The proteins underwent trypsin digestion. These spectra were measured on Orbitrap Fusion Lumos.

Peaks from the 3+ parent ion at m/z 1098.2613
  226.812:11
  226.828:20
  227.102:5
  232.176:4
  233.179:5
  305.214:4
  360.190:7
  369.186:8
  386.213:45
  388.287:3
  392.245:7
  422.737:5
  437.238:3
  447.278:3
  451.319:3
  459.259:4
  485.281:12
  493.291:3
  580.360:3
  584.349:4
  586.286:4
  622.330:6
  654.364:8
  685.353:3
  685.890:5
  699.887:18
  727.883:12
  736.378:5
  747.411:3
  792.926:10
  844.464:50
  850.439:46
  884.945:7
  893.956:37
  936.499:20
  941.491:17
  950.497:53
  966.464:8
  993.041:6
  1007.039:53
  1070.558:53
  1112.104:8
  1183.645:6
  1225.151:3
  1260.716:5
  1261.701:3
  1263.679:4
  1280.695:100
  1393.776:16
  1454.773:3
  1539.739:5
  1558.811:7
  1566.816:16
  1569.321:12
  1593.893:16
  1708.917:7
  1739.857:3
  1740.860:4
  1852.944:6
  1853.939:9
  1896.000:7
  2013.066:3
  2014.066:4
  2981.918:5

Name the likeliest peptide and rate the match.
* (+304.21)-STENTEK(+304.21)WDSLLPLPEPYVVPGGR (99%)

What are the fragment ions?
386.213 is y4; 485.281 is y5; 584.349 is y6; 747.411 is y7; 844.464 is y8; 422.737 is y8²⁺; 1070.558 is y10; 1183.645 is y11; 1280.695 is y12; 1393.776 is y13; 1593.893 is y15; 1708.917 is y16; 392.245 is b1; 493.291 is b2; 622.330 is b3; 736.378 is b4; 966.464 is b6; 699.887 is b7²⁺; 792.926 is b8²⁺; 850.439 is b9²⁺; 893.956 is b10²⁺; 950.497 is b11²⁺; 2013.066 is b12; 1007.039 is b12²⁺; 1112.104 is b14²⁺; 1225.151 is b16²⁺; 369.186 is y4-NH3; 1263.679 is y12-NH3; 884.945 is b10-H2O²⁺; 941.491 is b11-H2O²⁺; 227.102 is int PE; 360.190 is int PYV; 437.238 is int PLPE; 459.259 is int PYVV; 586.286 is int PEPYV; 685.353 is int PEPYVV; 305.214 is cleaved tag; 2014.066 is b12 isotope

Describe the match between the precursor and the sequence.
Taking 1098.2618 as the calculated m/z, the error equals -0.5 ppm.